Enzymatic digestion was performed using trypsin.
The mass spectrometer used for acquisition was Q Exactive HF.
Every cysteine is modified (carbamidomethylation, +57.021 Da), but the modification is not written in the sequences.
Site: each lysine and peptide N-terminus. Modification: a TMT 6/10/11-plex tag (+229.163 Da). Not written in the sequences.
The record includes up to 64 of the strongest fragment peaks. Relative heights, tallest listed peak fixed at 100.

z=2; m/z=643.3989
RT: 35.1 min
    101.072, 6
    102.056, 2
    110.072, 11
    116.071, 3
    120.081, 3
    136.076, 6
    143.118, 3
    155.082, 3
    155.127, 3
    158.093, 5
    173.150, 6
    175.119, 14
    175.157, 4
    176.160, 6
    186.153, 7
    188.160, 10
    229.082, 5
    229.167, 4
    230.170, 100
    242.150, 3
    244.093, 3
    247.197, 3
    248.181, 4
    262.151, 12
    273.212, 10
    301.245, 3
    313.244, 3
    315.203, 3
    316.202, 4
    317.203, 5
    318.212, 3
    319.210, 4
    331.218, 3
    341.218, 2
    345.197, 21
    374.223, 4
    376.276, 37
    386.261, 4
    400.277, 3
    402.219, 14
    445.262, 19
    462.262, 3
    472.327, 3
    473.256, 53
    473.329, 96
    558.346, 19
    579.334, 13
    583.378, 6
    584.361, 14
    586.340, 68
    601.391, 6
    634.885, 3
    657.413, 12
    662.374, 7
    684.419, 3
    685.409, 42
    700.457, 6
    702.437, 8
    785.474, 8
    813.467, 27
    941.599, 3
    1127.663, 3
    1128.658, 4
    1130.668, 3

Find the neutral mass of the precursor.
Applying (m/z − 1.00728) × 2 yields 1284.783 Da.

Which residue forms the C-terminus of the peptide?
Lysine (K).

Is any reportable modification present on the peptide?
No reportable modification.

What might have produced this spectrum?
1. DGALVQPK - 99%

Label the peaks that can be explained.
101.072 imm Q; 230.170 tag ion; 242.150 internal-GAL; 317.203 a1; 341.218 internal-LVQ; 345.197 b1; 374.223 a2; 376.276 y1; 402.219 b2; 445.262 a3; 473.256 b3; 473.329 y2; 558.346 a4; 583.378 y3-H2O; 584.361 y3-NH3; 586.340 b4; 601.391 y3; 634.885 p-NH3++; 657.413 a5; 685.409 b5; 700.457 y4; 785.474 a6; 813.467 b6; 941.599 y7

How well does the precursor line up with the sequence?
Expected m/z 643.3976; deviation +2.0 ppm.